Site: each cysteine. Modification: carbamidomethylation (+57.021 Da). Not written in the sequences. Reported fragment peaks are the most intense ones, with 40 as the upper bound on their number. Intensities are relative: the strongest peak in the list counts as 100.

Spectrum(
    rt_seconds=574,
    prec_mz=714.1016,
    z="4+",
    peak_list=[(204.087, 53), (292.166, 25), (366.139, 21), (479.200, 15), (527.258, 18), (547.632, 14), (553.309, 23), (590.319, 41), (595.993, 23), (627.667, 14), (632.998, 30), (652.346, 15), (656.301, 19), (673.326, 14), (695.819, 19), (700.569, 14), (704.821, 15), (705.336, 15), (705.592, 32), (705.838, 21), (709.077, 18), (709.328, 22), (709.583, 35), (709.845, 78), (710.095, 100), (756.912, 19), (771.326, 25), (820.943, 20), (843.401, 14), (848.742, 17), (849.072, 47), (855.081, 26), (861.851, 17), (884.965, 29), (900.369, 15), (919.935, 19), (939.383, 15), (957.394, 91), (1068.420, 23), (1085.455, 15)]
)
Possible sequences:
1) YKQKVEKVKHEDQQQGEDEHQDK | 90%
Modifications: none; Chemical formula: C120H189N37O44; Error: +2.9 ppm; Intensity explained: 56%; Bonds covered: 10 of 22; Organism: Homo sapiens; Stretches of unproven order: Y1-K2, Q3-K9, H10-D12, H20-K23
Ion assignments: 292.166: b2, 479.200: y8²⁺, 527.258: y4, 547.632: b13³⁺, 590.319: b14³⁺, 632.998: b15³⁺, 656.301: y5, 709.845: prec-NH3⁴⁺, 710.095: prec-NH3⁴⁺ 13C, 756.912: b12²⁺, 771.326: y6, 820.943: b13²⁺, 861.851: y14²⁺, 884.965: b14²⁺, 900.369: y7, 939.383: y8-H2O, 957.394: y8, 1068.420: y9-NH3, 1085.455: y9

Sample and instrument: The sample material stems from Homo sapiens. Recorded for this sample: material: breast milk. The technique used to fragment the peptides was HCD.